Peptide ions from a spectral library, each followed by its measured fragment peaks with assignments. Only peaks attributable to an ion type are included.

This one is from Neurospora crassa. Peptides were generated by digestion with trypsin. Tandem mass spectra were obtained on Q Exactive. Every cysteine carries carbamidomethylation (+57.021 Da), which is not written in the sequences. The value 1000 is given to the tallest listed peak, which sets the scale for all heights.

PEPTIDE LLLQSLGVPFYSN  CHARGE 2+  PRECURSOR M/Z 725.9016
101.072 (183) = imm Q,
120.081 (233) = imm F,
133.061 (718) = y1,
136.076 (908) = imm Y,
198.088 (60) = int(QS-H2O),
199.181 (295) = a2,
201.123 (96) = int(SL),
202.083 (87) = y2-H2O,
203.067 (485) = y2-NH3,
216.099 (116) = int(QS),
217.134 (697) = int(PF-CO),
220.093 (661) = y2,
223.108 (181) = int(YS-CO),
227.176 (409) = b2,
242.150 (183) = int(LQ),
245.129 (1000) = int(PF),
251.103 (288) = int(YS),
258.145 (82) = int(SLG),
270.181 (129) = int(LGV),
283.145 (89) = int(FY-CO),
311.138 (67) = int(FY),
311.172 (104) = int(LQS-H2O),
329.182 (100) = int(LQS),
340.260 (69) = b3,
355.234 (62) = int(LLQ),
357.213 (70) = int(SLGV),
365.146 (119) = y3-H2O,
383.157 (184) = y3,
408.193 (340) = int(PFY),
495.227 (146) = int(PFYS),
609.267 (74) = y5-H2O,
610.256 (94) = y5-NH3,
627.278 (316) = y5
Probability: 99%

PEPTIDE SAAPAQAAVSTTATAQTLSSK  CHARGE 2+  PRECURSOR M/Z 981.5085
101.072 (149) = imm Q,
129.102 (49) = y1-H2O,
131.081 (38) = a2,
147.113 (44) = y1,
159.076 (145) = b2,
212.103 (66) = b3-H2O,
230.114 (139) = b3,
234.145 (48) = y2,
240.134 (53) = int(AAP),
271.139 (129) = int(AQA),
297.156 (1000) = int(PAQ),
301.150 (72) = int(TAQ),
321.176 (209) = y3,
327.166 (53) = b4,
342.175 (44) = int(AQAA),
368.194 (384) = int(APAQ),
434.259 (50) = y4,
439.229 (392) = int(PAQAA),
509.240 (38) = b6-NH3,
526.262 (45) = b6,
535.314 (225) = y5,
538.295 (69) = int(PAQAAV),
579.288 (50) = b7-H2O,
597.296 (167) = b7,
645.364 (41) = y6-H2O,
646.339 (62) = y6-NH3,
663.366 (59) = y6,
734.399 (153) = y7,
835.443 (171) = y8,
906.486 (160) = y9,
972.994 (59) = precursor-NH3^2+,
1007.531 (46) = y10,
1108.572 (141) = y11,
1177.600 (48) = y12-H2O,
1195.613 (401) = y12,
1294.687 (258) = y13,
1365.696 (144) = y14,
1436.749 (65) = y15
Probability: 98%

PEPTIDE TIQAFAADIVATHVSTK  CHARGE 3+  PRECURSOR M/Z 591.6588
101.072 (307) = imm Q,
110.072 (553) = imm H,
120.081 (842) = imm F,
129.103 (497) = y1-H2O,
130.087 (158) = y1-NH3,
147.113 (231) = y1,
159.092 (226) = y3-H2O^2+,
187.144 (1000) = a2,
197.129 (169) = b2-H2O,
215.139 (187) = b2,
258.109 (111) = int(AAD),
290.149 (80) = int(AFA),
335.192 (79) = y3,
527.278 (80) = y10-NH3^2+,
561.306 (108) = b5,
571.329 (98) = y5,
672.360 (91) = y6,
743.402 (211) = y7,
800.403 (269) = b8-H2O,
842.471 (131) = y8
Probability: 99%